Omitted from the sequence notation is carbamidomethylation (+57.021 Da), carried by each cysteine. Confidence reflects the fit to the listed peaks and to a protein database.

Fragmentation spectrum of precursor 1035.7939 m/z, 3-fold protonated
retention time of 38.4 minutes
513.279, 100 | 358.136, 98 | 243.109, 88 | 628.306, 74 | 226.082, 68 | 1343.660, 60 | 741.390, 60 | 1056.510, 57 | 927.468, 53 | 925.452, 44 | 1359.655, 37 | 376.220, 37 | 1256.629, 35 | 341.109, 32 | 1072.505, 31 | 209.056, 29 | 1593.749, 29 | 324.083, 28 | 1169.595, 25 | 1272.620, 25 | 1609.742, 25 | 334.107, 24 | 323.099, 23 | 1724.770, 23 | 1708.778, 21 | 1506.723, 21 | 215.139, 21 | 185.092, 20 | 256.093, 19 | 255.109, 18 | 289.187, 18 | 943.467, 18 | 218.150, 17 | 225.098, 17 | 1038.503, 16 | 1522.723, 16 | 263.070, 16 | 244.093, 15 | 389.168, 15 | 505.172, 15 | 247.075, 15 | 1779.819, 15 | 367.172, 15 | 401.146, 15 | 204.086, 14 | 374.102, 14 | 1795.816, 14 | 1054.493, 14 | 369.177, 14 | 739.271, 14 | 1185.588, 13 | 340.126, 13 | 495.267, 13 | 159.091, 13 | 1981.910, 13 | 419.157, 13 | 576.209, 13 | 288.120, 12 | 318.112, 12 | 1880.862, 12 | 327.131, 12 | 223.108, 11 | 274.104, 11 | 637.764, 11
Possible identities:
#1 NQDM(ox)AYNGTITTADSYSSIEWLDHSAAK 0.99
Mods: oxidation on M4
Elemental formula: C132H197N35O50S
Precursor mass error: -2.3 ppm
Cleavages seen: 22 of 27
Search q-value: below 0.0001
Source protein: Hypothetical lipoprotein (Fjoh_1393, A5FK44)
Observed mass: 3104.360 Da
Order not shown by the fragments: N1-Q2, N7-I10, A27-K28
Fragment assignments: 218.150 y2, 289.187 y3, 376.220 y4, 513.279 y5, 628.306 y6, 741.390 y7, 927.468 y8, 1056.510 y9, 1169.595 y10, 1256.629 y11, 1343.660 y12, 1506.723 y13, 1593.749 y14, 1708.778 y15, 1779.819 y16, 1880.862 y17, 1981.910 y18, 243.109 b2, 358.136 b3, 505.172 b4, 576.209 b5, 739.271 b6, 495.267 y5-H2O, 1038.503 y9-H2O, 225.098 b2-H2O, 226.082 b2-NH3, 340.126 b3-H2O, 341.109 b3-NH3, 215.139 internal TI, 244.093 internal QD, 256.093 internal ADS-H2O, 263.070 internal DM(ox), 274.104 internal ADS, 288.120 internal TAD, 334.107 internal DM(ox)A, 367.172 internal HSAA, 389.168 internal TTAD, 159.091 imm(W)

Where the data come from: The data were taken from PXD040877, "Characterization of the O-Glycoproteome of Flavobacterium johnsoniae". The sample analysed here came from Flavobacterium johnsoniae UW101. Experimental condition: strain: UW101; extract: SDS-PAGE gel bands, trypsin digest. Proteolytic enzyme: trypsin. Data were collected on Orbitrap Fusion Lumos.